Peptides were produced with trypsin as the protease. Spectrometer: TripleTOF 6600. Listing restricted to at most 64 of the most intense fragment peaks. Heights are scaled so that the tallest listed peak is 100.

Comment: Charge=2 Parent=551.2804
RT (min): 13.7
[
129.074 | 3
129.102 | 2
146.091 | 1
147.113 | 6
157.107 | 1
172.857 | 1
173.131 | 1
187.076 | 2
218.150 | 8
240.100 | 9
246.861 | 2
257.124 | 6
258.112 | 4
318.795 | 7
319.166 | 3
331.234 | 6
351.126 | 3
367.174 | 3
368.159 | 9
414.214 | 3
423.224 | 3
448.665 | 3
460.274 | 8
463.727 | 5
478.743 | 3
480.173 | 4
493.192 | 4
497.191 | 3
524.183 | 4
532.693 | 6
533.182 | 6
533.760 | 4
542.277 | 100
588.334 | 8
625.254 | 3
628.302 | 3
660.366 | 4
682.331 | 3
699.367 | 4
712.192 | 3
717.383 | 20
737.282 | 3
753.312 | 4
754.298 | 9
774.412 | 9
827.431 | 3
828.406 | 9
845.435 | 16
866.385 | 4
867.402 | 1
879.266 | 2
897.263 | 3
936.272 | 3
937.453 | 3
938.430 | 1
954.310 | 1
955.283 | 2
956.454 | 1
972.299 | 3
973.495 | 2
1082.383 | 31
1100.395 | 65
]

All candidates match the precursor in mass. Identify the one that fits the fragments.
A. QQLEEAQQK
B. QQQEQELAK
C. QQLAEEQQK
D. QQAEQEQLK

Candidate B.

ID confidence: confident, 99%
Peak labels:
y1: 147.113
y2: 218.150
y3: 331.234
y4: 460.274
y5: 588.334
y6: 717.383
y7: 845.435
y7 2+: 423.224
y8: 973.495
b2: 257.124
y1-H2O: 129.102
y6-H2O: 699.367
y7-H2O: 827.431
y7-NH3: 828.406
y7-H2O 2+: 414.214
b2-NH3: 240.100
b3-H2O: 367.174
b3-NH3: 368.159
b5-NH3: 625.254
b6-H2O: 753.312
b6-NH3: 754.298
b8-NH3: 938.430
precursor-H2O 2+: 542.277